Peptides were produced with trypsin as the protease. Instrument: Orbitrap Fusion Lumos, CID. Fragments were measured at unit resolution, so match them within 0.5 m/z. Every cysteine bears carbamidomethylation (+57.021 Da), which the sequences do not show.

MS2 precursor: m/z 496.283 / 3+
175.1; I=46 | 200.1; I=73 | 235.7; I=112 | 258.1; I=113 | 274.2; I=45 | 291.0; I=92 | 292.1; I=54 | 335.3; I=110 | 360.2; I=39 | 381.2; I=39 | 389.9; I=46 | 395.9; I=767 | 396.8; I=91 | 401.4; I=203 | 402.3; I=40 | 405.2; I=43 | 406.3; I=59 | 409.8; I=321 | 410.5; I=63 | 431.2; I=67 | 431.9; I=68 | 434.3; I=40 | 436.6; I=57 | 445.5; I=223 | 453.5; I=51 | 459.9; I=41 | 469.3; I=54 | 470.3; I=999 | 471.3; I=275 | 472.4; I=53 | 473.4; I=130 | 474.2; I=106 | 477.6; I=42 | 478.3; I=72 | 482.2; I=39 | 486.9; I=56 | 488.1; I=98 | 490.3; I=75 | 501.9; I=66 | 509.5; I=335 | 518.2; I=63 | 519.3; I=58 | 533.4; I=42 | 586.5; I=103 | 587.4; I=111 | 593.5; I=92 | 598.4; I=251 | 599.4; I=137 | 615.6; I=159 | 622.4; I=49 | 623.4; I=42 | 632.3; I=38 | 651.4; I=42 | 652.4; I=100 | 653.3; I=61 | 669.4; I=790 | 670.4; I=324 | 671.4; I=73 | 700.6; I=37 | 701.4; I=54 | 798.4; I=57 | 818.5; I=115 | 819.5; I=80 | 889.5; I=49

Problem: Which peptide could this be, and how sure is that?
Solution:
* AWLHNPVAQPVVR (99%)

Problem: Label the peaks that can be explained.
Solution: 175.1: y1+, 274.2: y2+, 470.3: y4+, 235.7: y4++, 598.4: y5+, 669.4: y6+, 335.3: y6++, 615.6: y11++, 258.1: b2+, 622.4: b5+, 360.2: b6++, 818.5: b7+, 409.8: b7++, 889.5: b8+, 445.5: b8++, 509.5: b9++, 471.3: y4+ isotope, 670.4: y6+ isotope

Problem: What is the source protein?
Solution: N-acetylmuramoyl-L-alanine amidase (H641_05813, U1GHW3), residues 323 to 335; number of other genes with the same peptide: 1.

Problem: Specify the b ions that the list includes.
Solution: b2, b5, b6, b7, b8 and b9.

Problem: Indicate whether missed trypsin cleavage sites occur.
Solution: None present.

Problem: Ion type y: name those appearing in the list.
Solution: y1, y2, y4, y5, y6 and y11.